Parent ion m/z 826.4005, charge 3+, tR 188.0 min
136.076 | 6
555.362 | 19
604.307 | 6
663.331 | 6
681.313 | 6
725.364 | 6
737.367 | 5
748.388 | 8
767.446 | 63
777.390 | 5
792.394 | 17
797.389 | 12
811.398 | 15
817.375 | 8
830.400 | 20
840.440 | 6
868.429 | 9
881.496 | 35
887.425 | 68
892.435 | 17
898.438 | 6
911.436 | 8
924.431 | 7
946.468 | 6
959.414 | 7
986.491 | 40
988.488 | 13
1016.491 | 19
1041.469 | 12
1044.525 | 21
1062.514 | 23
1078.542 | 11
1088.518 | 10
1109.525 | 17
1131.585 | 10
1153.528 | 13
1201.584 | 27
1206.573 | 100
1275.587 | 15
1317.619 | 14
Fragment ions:
y5: 555.362
y7 +PD: 767.446
y8 +N: 881.496
y10 +SY: 1131.585
b10: 1088.518
b8-18: 868.429
imm. Y: 136.076
Candidate: VDDELKSVMAEESYNPDGLLPR
Confidence in the match: 0.60
Precursor neutral mass: 2476.180 Da

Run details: Organisms in this study: Homo sapiens and Toxoplasma gondii RH. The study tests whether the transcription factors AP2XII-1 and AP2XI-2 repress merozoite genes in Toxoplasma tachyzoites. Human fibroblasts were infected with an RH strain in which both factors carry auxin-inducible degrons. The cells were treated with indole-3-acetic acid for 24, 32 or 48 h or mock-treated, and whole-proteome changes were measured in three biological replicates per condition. Conditions of this sample: strain: RH AP2XII-1 mAID / AP2XI-2 mAID; material: infected human foreskin fibroblast cells; genotype: AP2XII-1 and AP2XI-2 conditional double knockdown (auxin-inducible degron); treatment: indole-3-acetic acid (AP2 depletion); time: 48 h; medium: DMEM with 10% fetal bovine serum. Proteolysis was carried out with trypsin. Run on Q Exactive HF.